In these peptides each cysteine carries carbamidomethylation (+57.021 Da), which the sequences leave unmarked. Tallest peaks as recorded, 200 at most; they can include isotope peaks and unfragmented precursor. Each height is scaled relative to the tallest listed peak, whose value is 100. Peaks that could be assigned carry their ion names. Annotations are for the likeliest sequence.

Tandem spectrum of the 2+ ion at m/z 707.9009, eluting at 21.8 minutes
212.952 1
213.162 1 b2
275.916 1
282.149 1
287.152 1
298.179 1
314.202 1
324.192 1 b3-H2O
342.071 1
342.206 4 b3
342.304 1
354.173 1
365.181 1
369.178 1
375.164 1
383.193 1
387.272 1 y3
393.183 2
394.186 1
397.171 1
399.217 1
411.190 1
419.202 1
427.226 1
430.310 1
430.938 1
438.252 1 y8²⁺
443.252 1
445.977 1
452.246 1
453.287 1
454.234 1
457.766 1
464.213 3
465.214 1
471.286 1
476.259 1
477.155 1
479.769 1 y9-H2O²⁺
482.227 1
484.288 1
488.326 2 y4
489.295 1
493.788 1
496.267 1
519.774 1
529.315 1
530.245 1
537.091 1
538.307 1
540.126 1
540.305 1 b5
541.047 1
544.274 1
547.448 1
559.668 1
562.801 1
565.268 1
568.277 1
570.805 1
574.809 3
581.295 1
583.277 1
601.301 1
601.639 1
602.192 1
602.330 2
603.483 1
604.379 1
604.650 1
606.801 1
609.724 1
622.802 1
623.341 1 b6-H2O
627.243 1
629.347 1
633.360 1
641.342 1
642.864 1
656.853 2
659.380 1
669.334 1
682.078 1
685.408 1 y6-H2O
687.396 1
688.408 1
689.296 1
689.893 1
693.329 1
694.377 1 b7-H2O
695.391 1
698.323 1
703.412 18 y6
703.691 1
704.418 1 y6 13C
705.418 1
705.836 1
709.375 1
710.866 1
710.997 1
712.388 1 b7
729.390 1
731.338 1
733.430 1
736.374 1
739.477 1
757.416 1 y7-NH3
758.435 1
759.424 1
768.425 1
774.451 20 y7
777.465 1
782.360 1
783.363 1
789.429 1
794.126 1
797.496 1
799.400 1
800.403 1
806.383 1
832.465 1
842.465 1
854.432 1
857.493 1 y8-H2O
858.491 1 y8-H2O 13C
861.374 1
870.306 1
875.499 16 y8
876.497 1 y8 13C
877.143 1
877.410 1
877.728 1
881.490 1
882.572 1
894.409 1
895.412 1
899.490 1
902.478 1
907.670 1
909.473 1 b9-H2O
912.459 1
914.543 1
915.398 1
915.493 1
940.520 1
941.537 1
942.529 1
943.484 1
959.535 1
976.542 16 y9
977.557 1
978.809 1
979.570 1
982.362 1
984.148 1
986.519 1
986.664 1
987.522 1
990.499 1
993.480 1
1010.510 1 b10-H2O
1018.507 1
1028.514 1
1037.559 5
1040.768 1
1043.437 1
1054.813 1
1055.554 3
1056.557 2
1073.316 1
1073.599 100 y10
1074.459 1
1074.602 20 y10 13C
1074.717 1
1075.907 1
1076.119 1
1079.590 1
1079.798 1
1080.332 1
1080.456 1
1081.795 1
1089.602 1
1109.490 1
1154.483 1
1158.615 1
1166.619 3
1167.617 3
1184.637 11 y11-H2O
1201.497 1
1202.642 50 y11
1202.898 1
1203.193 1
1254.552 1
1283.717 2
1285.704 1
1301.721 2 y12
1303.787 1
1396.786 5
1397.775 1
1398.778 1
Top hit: IVEPTTATNTLVR [high]
Modified residues: none | Monoisotopic mass: 1413.7827 Da | Bonds covered: 9 of 12 | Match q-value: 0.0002 | Termini: one end was not made by the enzyme | Order taken from the database: T8-N9, L11-R13

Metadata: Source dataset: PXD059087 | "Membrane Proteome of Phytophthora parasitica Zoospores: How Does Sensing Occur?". The sample derives from Phytophthora nicotianae. Experimental condition: material: zoospore flagella membrane fraction; time: zoospore stage; medium: V8 liquid medium, then 2% water agar for 7 days, zoospores released in water; extract: membrane-enriched (Mem-PER), SDS-PAGE gel band in-gel tryptic digest. Proteins were subjected to digestion with trypsin. Recorded on timsTOF Pro.